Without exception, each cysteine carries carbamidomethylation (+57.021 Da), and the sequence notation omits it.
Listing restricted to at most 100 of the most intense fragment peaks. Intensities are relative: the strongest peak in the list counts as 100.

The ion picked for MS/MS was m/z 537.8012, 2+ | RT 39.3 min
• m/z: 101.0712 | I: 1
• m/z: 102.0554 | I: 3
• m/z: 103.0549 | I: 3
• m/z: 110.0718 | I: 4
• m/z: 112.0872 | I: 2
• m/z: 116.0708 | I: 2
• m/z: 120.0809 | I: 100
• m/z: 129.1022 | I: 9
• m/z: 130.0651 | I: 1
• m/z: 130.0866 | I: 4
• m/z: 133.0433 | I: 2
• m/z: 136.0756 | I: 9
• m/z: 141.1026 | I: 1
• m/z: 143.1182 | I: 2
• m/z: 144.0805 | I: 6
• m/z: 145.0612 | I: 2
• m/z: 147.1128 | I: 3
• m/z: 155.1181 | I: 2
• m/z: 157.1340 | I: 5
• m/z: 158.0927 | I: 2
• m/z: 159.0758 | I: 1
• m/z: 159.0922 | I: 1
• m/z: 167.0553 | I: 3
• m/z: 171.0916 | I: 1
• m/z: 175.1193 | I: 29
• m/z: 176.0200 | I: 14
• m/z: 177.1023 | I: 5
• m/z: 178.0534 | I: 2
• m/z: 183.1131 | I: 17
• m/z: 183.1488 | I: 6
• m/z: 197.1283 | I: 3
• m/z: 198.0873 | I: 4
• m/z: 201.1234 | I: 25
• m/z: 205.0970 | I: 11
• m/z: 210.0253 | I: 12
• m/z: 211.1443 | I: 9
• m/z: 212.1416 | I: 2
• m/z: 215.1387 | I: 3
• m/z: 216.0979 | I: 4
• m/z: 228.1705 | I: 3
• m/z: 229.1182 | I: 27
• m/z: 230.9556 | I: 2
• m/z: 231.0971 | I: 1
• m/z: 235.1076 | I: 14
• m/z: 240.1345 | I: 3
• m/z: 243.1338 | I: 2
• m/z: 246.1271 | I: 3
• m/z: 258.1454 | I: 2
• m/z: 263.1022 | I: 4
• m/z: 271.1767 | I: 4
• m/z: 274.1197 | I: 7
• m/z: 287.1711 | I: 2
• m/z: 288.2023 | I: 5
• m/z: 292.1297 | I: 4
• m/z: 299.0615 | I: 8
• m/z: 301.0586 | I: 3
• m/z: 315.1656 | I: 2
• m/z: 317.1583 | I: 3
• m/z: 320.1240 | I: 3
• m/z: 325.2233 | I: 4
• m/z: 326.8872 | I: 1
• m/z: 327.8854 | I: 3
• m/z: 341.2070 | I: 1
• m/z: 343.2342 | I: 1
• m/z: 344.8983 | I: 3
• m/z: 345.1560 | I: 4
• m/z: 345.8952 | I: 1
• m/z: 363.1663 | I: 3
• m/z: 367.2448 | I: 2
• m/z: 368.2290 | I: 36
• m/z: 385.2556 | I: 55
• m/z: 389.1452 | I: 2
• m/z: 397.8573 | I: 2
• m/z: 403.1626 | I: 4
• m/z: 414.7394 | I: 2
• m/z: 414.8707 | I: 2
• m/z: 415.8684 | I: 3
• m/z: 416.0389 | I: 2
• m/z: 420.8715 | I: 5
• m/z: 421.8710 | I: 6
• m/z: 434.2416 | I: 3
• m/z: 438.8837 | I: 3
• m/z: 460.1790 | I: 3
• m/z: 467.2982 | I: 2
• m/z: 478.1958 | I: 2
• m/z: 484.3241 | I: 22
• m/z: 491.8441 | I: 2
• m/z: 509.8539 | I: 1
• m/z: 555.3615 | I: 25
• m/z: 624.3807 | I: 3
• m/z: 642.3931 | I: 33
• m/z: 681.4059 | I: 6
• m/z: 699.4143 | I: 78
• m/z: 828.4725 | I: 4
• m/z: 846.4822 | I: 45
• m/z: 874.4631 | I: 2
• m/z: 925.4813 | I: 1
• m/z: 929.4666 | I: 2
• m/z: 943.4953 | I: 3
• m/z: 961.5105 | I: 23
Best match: LDFGSAVPLR
Confidence: 99%
Mods: none
Calculated monoisotopic mass: 1073.5869 Da
Share of listed intensity explained: 75%
Species: Homo sapiens
Peak identities:
112.0872 imm. R-NH3
120.0809 imm. F
145.0612 int(GS)
158.0927 y1-NH3
159.0758 int(SA)
175.1193 y1
177.1023 int(FG-CO)
183.1488 int(PL-CO)
197.1283 int(VP)
198.0873 int(GSA-H2O)
201.1234 a2
205.0970 int(FG)
211.1443 int(PL)
216.0979 int(GSA)
229.1182 b2
235.1076 int(DF-CO)
240.1345 int(SAV-H2O)
258.1454 int(SAV)
263.1022 int(DF)
271.1767 y2-NH3
274.1197 int(FGS-H2O)
288.2023 y2
292.1297 int(FGS)
315.1656 int(GSAV)
320.1240 int(DFG)
341.2070 y7-H2O++
363.1663 int(FGSA)
367.2448 y3-H2O
368.2290 y3-NH3
385.2556 y3
414.7394 y8-H2O++
467.2982 y4-NH3
484.3241 y4
555.3615 y5
624.3807 y6-H2O
642.3931 y6
681.4059 y7-H2O
699.4143 y7
828.4725 y8-H2O
846.4822 y8
943.4953 y9-H2O
961.5105 y9

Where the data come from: Organism of origin: Homo sapiens. Conditions of this sample: material: ejaculated spermatozoa. Proteolytic enzyme: trypsin. Fragmentation method: HCD.